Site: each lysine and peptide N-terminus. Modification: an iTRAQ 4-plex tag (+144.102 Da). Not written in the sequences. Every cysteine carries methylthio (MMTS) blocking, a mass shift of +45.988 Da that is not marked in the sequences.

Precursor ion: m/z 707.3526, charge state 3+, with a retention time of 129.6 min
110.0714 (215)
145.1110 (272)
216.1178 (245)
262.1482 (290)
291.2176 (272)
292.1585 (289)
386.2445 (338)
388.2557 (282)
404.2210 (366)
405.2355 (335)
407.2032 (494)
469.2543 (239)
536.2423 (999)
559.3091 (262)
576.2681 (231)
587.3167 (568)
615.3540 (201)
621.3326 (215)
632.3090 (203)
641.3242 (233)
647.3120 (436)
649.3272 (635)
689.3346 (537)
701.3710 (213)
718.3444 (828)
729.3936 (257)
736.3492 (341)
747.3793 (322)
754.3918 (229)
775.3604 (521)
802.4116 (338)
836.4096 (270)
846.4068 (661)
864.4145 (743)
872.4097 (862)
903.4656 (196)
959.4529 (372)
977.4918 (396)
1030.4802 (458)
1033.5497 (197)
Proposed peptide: FDELSQLLASPGAAGDTQR (prob. 0.99)
Formula: C88[13C]3H146N25[15N]O32
Monoisotopic mass: 2119.0667 Da
Precursor error: -14.5 ppm
Explained intensity: 56%
Backbone bonds with an ion: 14 of 18
From protein: Peptide chain release factor 1 (prfA, A0A2W1K225)
Position in protein: 18-36
Precursor neutral mass: 2119.036 Da
Stretches of unproven order: F1-D2, G15-D16, T17-R19
Annotation:
404.2210	y3
407.2032	b2
536.2423	b3
576.2681	y5
621.3326	a4
647.3120	y6
649.3272	b4
718.3444	y7
736.3492	b5
775.3604	y8
846.4068	b6-H2O
864.4145	b6
872.4097	y9
959.4529	y10
977.4918	b7
1030.4802	y11

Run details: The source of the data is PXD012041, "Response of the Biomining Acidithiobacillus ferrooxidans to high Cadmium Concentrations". Sample species: Acidithiobacillus ferrooxidans ATCC 53993. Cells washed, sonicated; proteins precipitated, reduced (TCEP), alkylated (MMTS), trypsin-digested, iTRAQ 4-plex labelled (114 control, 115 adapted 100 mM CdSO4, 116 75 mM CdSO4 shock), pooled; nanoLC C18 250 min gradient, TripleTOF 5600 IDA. Conditions of this sample: strain: ATCC 53993; material: cells; itraq mix: control (114), adapted to 100 mM CdSO4 (115), 60 min shock in 75 mM CdSO4 (116). Enzyme: trypsin. Data acquired on TripleTOF 5600.